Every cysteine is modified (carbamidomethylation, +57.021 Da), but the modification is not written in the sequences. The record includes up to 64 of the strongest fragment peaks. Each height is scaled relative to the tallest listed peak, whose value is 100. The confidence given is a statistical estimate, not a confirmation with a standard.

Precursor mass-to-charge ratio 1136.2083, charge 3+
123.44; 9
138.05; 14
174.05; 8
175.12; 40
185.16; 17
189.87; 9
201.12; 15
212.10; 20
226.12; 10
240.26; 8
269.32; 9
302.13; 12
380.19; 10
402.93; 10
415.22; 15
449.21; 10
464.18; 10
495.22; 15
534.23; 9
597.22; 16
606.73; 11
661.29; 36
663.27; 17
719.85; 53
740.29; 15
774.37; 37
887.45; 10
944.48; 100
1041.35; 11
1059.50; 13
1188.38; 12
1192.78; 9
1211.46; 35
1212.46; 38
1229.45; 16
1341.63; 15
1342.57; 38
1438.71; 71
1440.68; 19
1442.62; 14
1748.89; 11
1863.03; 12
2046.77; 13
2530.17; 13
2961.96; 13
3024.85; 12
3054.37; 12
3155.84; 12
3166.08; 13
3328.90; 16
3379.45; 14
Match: DNPHFEN[+0.9840]GETSIVISDVLPGGPADGLLQENDR
Probability: 0.90
Explained intensity: 67%
Backbone bonds with an ion: 12 of 31
Organism: Homo sapiens
Neutral mass: 3405.603 Da
Residues whose order the peaks leave open: D1-H4, F5-E6, N7-S11, V13-L18, G20-A23, Q28-D31
Ions assigned: {"y1": 175.12, "internal-SI": 201.12, "internal-NP": 212.10, "internal-GPA": 226.12, "internal-SDV": 302.13, "internal-PGGPA": 380.19, "internal-VISD": 415.22, "b4": 464.18, "internal-PGGPAD": 495.22, "b11-NH3++": 606.73, "y5": 661.29, "b12-NH3++": 663.27, "y14++": 719.85, "b6": 740.29, "y6": 774.37, "y7": 887.45, "y8": 944.48, "y9": 1059.50, "b11-H2O": 1211.46, "b11-NH3": 1212.46, "b11": 1229.45, "y13": 1341.63, "b12": 1342.57, "y14": 1438.71}

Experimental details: The biological source of the sample is Homo sapiens. The peptides result from digestion with trypsin. These are HCD spectra.